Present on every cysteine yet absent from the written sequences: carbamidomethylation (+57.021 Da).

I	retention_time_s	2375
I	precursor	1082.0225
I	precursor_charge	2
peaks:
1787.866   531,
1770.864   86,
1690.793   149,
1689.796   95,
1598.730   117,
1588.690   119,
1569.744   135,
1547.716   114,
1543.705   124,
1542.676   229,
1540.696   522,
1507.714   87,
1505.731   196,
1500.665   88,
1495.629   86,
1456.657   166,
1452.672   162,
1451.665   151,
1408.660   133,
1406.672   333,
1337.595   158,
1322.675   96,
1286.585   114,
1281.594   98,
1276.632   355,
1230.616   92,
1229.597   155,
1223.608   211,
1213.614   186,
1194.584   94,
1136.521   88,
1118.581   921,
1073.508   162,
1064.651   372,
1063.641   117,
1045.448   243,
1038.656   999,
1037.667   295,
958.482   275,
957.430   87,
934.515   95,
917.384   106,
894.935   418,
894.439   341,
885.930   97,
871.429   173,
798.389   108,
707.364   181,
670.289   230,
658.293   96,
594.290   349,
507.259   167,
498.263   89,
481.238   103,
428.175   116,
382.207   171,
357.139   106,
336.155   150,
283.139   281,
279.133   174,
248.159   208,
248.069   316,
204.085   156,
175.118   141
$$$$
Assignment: SCKPGQVCQPSGGILSCVTK
Probability correct: 0.99
Mods: only the fixed ones | Error: +1.0 ppm | Explained intensity: 48% | Bonds covered: 11 of 19 | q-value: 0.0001 | Protein match: IgGFc-binding protein (FCGBP, Q9Y6R7) | Species: Homo sapiens | Measured neutral mass: 2162.030 Da
Identified fragments: 248.159 [y2 +TK], 507.259 [y4 +CV], 594.290 [y5 +S], 707.364 [y6 +L], 1118.581 [y11], 1406.672 [y13 +CQ], 1505.731 [y14 +V], 1690.793 [y16 +GQ], 1787.866 [y17 +P], 894.439 [y17^2], 958.482 [y18^2 +K], 248.069 [b2 +SC], 658.293 [b6], 917.384 [b8 +VC], 1045.448 [b9 +Q], 1456.657 [b14], 1569.744 [b15 +L], 1229.597 [y12-NH3], 1770.864 [y17-NH3], 885.930 [y17-NH3^2], 1073.508 [p-NH3^2], 283.139 [internal PGQ], 382.207 [internal PGQV], 670.289 [internal PGQVCQ], 894.935 [y17^2+i]

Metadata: The sample analysed here came from Homo sapiens. Digestion protease: trypsin. Instrument used: Q Exactive. Fragmentation used: HCD.